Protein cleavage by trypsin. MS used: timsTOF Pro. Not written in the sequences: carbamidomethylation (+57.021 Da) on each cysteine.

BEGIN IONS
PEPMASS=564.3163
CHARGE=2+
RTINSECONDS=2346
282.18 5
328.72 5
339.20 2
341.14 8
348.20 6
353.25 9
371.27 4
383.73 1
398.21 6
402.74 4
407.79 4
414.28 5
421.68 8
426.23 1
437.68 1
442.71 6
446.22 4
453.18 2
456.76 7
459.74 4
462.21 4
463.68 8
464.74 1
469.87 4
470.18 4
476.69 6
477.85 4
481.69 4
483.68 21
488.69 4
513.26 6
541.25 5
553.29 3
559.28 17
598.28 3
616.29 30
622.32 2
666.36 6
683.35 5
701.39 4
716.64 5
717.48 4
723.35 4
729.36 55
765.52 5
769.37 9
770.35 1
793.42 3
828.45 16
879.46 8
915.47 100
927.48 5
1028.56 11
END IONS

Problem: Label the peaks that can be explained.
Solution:
y4: 462.21
y5: 559.28
y6: 616.29
y7: 729.36
y8: 828.45
y9: 915.47
y10: 1028.56
y6-H2O: 598.28
b3-H2O: 282.18
internal GPDA: 341.14

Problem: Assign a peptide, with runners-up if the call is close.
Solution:
- VISVLGPDAEK | secure, 99%